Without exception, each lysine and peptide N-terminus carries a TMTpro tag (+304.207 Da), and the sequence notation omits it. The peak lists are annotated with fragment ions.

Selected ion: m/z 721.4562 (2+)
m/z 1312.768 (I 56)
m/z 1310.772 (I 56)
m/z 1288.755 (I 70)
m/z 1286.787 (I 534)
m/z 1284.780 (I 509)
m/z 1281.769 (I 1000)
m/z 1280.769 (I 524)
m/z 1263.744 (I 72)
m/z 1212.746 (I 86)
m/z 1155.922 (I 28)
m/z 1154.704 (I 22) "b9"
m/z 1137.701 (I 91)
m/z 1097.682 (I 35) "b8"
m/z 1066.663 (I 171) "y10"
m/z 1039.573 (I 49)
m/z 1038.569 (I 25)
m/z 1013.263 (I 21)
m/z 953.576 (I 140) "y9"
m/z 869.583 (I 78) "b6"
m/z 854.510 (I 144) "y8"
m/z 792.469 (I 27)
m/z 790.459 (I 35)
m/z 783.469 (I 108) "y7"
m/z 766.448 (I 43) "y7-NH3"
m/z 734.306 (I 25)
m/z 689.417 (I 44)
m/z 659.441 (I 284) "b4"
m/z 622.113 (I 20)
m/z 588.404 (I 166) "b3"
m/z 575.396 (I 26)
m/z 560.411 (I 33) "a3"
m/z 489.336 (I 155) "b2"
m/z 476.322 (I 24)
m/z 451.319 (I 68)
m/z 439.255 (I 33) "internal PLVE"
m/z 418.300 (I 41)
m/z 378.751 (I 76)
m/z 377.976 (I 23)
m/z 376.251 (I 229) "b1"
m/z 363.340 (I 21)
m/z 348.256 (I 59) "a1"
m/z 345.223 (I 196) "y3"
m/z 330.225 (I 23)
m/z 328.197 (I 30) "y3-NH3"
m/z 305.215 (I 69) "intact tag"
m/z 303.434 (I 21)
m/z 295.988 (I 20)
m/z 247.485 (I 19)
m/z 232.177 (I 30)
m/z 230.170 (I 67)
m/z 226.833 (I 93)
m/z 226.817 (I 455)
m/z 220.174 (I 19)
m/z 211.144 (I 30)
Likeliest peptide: ALVAPLVEGLR
Match confidence: 99%
Next best: none close
PTMs: only the fixed ones | Mass error: -0.7 ppm | Bonds covered: 7 of 10 | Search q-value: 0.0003 | Organism: Bdellovibrio bacteriovorus

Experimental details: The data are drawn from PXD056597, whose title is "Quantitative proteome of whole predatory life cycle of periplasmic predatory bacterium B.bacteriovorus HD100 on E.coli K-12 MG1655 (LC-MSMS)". The sample analysed here came from Bdellovibrio bacteriovorus HD100. The sample: strain: HD100 and K-12 MG1655; material: cell pellet; genotype: wild type; medium: Ca/HEPES buffer. The protease here was trypsin. The spectra were recorded on Orbitrap Fusion Lumos.